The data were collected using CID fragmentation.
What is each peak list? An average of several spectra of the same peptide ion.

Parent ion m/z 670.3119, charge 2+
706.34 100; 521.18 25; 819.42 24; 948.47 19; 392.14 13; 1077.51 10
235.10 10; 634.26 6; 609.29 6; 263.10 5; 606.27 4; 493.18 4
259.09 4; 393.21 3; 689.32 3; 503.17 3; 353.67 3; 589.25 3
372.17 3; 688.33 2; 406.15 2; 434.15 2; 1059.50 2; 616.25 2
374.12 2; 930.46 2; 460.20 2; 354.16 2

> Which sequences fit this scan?
DFEELPSEAFR
Chance of being right: 99%
Also possible: -

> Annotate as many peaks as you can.
* 393.21 = y3
* 609.29 = y5
* 706.34 = y6
* 353.67 = y6++
* 819.42 = y7
* 948.47 = y8
* 1077.51 = y9
* 263.10 = b2
* 392.14 = b3
* 521.18 = b4
* 634.26 = b5
* 688.33 = y6-H2O
* 689.32 = y6-NH3
* 930.46 = y8-H2O
* 1059.50 = y9-H2O
* 374.12 = b3-H2O
* 503.17 = b4-H2O
* 616.25 = b5-H2O
* 235.10 = a2
* 493.18 = a4
* 606.27 = a5
* 259.09 = internal EE
* 354.16 = internal EEL-H2O
* 372.17 = internal EEL
* 406.15 = internal FEE

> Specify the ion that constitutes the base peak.
m/z 706.34 is assigned as y6, that is, the last 6 residues (PSEAFR), charge 1+.

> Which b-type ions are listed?
b2, b3, b4 and b5.

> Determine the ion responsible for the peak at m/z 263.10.
The peak at m/z 263.10 is assigned to b2, which represents the first 2 residues (DF), charge 1+.

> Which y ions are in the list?
y3, y5, y6, y7, y8 and y9.